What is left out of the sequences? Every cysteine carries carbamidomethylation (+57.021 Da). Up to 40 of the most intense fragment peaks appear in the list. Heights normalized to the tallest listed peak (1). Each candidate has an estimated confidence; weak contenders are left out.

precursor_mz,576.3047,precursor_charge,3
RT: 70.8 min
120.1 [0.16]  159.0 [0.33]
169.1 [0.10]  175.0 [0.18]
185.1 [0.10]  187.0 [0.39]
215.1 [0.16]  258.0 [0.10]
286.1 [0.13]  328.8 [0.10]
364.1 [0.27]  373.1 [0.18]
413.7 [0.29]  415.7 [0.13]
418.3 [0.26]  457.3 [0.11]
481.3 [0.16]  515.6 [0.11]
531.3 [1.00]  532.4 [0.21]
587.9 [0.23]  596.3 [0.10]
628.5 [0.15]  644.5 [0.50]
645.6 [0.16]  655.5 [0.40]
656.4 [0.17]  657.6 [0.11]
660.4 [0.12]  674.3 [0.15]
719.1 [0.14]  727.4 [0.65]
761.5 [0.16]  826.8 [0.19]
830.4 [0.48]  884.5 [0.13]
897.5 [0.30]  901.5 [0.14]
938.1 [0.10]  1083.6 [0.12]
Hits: {"RADIEAAVAWLGNQGR": "90%"}
Theoretical neutral mass: 1725.8911 Da
Mass error: +0.7 ppm
Bonds covered: 7 of 15
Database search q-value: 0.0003
Precursor neutral mass: 1725.892 Da
Peak assignments: 159.0 = immonium W; 175.0 = y1; 215.1 = y2-NH3; 328.8 = b6++; 413.7 = b8++; 415.7 = y7++; 457.3 = y4-NH3; 531.3 = y5; 532.4 = y5 iso1; 644.5 = y6; 645.6 = y6 iso1; 727.4 = b7; 830.4 = y7; 884.5 = y8-NH3; 897.5 = b9; 901.5 = y8; 1083.6 = b10

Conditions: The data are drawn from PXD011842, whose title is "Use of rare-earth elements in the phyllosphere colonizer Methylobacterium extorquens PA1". The origin of the sample is Methylorubrum extorquens PA1. Proteolysis was carried out with trypsin. Instrument: Orbitrap Fusion (fragmentation by HCD). The fragment scans are low resolution (about ±0.5 m/z).